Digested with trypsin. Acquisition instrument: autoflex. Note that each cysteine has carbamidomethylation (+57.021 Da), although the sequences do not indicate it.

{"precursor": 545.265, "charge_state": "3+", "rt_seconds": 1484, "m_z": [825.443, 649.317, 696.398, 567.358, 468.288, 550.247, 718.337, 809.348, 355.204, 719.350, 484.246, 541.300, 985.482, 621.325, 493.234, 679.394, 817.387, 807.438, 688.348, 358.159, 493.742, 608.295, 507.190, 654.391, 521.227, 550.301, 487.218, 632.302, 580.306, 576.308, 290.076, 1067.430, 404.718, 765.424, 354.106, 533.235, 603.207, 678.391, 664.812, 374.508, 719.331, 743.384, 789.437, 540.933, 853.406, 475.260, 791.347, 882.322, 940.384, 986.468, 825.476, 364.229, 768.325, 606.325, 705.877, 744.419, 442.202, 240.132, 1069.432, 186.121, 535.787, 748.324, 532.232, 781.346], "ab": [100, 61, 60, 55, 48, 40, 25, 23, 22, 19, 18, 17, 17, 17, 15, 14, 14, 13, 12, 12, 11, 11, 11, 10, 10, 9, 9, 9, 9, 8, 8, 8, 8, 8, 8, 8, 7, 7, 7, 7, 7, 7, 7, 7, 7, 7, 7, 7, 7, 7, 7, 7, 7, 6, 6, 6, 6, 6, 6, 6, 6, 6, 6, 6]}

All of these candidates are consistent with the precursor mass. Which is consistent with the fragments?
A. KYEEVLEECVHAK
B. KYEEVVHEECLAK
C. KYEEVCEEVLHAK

C, KYEEVCEEVLHAK. Tally of matched b and y ions: 5 for A, 4 for B and 11 for C.

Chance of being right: 99%
Marked peaks:
y3 355.204
y4 468.288
y5 567.358
y6 696.398
y7 825.443
y8 985.482
y8²⁺ 493.234
b4 550.247
b5 649.317
b6 809.348
b8 1067.430
y6-H2O 678.391
y7-H2O 807.438
y7-NH3²⁺ 404.718
b4-H2O 532.232
b6-H2O 791.347
a5 621.325
a6 781.346
int CE 290.076
int EEV 358.159